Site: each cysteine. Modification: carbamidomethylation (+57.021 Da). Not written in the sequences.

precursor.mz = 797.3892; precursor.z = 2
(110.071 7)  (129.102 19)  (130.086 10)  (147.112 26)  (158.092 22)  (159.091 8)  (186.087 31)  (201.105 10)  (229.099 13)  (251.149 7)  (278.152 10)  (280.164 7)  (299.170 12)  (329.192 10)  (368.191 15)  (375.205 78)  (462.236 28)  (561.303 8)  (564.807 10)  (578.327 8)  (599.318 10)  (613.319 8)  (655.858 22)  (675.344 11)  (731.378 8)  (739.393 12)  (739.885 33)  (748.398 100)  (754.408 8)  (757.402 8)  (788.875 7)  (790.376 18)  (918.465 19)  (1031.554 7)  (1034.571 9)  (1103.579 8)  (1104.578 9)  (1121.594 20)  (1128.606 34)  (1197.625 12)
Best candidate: NALS[Phospho]PLKDNVSPMK (confidence 99%)
Elemental formula: C65H113N18O24PS
Monoisotopic mass: 1592.7633 Da
Precursor mass error: +0.3 ppm
Cleavages seen: 12 of 13
Precursor neutral mass: 1592.764 Da
Explained peaks: precursor-98^2 (748.398), y3 (375.205), y10 (1128.606), b2 (186.087), y4 (462.236), y1 (147.112), y12-98^2 (655.858), a2 (158.092), b11-98 (1121.594), y1-18 (129.102), y8 (918.465), y7 (790.376), b4-98 (368.191), internal PM (229.099), b3 (299.170), y11-98 (1197.625), y6 (675.344), y10^2 (564.807), y11-98^2 (599.318), y2 (278.152), y1-17 (130.086), internal PM-28 (201.105), y5 (561.303), b6-98 (578.327), precursor-17^2 (788.875), y9 (1031.554)

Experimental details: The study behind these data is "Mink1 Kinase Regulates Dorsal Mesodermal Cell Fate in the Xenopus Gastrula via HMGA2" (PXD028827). The sample was sourced from Xenopus tropicalis. Sample conditions: material: whole embryo lysate, soluble fraction; genotype: wild type; treatment: uninjected control; time: stage 10. Acquisition was done on LTQ Orbitrap Elite.